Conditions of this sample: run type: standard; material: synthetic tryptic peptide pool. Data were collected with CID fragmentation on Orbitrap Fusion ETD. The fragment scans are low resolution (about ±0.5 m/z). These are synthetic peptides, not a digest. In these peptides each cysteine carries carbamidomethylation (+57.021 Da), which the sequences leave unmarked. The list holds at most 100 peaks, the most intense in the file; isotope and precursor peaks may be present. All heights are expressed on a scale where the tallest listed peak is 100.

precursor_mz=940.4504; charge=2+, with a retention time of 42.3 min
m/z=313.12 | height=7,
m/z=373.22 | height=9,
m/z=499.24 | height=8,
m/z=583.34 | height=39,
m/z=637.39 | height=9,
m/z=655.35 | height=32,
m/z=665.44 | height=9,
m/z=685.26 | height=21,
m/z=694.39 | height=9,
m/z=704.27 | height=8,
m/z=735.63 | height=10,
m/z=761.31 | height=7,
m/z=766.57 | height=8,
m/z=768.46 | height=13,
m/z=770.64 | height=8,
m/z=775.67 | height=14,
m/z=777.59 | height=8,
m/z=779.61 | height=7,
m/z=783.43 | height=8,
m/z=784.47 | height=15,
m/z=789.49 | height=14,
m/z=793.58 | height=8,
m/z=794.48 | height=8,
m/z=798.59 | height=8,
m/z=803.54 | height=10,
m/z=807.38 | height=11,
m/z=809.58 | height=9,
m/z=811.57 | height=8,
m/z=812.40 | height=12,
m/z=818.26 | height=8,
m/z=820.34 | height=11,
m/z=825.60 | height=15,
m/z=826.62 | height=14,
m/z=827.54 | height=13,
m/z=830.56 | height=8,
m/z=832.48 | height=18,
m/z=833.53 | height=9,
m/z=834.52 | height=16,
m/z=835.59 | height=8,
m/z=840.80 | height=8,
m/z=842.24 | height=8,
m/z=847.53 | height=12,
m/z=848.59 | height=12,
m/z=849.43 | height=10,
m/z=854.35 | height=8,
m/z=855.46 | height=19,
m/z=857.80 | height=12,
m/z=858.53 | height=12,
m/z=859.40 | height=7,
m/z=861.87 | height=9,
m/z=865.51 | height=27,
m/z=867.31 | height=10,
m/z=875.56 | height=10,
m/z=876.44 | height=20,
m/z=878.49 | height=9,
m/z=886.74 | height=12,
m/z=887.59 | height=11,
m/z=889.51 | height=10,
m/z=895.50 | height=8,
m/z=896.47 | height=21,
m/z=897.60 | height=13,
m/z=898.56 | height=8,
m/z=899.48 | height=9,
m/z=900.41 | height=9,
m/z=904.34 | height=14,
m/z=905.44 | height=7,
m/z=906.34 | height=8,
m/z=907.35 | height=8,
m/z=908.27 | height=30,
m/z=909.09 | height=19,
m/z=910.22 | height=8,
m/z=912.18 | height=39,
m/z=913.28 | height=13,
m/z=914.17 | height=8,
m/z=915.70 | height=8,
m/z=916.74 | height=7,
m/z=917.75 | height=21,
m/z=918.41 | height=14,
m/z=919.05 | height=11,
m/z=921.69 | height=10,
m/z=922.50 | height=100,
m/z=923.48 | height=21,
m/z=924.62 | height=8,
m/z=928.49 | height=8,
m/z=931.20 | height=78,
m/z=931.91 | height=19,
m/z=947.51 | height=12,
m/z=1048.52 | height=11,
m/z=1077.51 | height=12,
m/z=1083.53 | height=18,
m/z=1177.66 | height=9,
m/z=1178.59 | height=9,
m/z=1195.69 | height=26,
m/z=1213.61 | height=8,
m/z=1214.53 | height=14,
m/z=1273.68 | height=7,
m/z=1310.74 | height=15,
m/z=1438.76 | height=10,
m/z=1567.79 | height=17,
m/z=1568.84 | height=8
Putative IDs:
1) IVIAGNHELTFDQEFM(ox) (prob. 99%)
Mods: oxidation on M16 | Mass error: +2.2 ppm | Share of listed intensity explained: 19% | Precursor neutral mass: 1878.886 Da | Cleavage: one end was not made by the enzyme | Residues the ladder does not order: I1-E8, F15-M16
Fragment annotation:
precursor-H2O^2	931.20
b11	1195.69
y5	685.26
y6	832.48
b14	1567.79
b8	834.52
b12	1310.74
b9	947.51
b10	1048.52
b13	1438.76
b11-H2O	1177.66
y6 M+1	833.53
b14 M+1	1568.84
b8 M+1	835.59
y2	313.12